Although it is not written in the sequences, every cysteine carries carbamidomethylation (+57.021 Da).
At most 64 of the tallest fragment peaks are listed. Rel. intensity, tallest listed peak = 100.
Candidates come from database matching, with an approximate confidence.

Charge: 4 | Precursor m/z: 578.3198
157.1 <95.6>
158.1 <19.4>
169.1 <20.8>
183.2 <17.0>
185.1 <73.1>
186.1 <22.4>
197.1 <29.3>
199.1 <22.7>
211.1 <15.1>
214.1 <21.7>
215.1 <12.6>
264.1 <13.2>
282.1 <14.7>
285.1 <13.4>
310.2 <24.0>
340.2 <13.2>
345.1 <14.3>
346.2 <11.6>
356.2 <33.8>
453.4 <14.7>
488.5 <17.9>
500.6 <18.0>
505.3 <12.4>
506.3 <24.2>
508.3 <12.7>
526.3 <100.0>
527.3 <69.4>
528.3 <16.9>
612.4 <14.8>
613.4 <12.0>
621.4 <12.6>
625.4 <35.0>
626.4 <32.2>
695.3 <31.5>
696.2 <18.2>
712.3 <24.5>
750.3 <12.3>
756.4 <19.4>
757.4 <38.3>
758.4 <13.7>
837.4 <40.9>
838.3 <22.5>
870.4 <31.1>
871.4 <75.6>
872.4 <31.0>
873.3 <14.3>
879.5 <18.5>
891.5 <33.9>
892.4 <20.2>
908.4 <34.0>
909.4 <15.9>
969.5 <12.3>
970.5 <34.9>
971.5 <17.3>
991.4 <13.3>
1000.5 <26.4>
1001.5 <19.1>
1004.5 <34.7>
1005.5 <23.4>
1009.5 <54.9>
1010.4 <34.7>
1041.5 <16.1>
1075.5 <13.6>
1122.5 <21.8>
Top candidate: ALAFHPIEPVLITASEDHTLK[Label:13C(6)15N(2)]
P(correct): 0.99
Mods: a heavy SILAC label on K21
Monoisotopic mass: 2309.2511 Da
Intensity explained: 29%
Backbone bonds with an ion: 10 of 20
Protein: Striatin (STRN, O43815)
Protein positions: 468-488
Organism: Homo sapiens
Measured neutral mass: 2309.250 Da
Residues the ladder does not order: A1-L2, A3-E8, P9-V10, H18-K21
Fragment annotation: a2 (157.1), b2 (185.1), y9^2 (505.3), y4 (506.3), y5 (621.4), y6 (750.3), y7 (837.4), y7 13C (838.3), b8 (879.5), y8 (908.4), y8 13C (909.4), y9-H2O (991.4), y9 (1009.5), y9 13C (1010.4), b10 (1075.5), y10 (1122.5)

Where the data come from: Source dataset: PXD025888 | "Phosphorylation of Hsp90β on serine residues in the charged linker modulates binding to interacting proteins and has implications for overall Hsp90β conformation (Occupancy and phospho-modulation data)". The sample under study is from Homo sapiens. Recorded on Orbitrap Fusion. Low-resolution MS/MS; allow 0.5 m/z on fragment masses.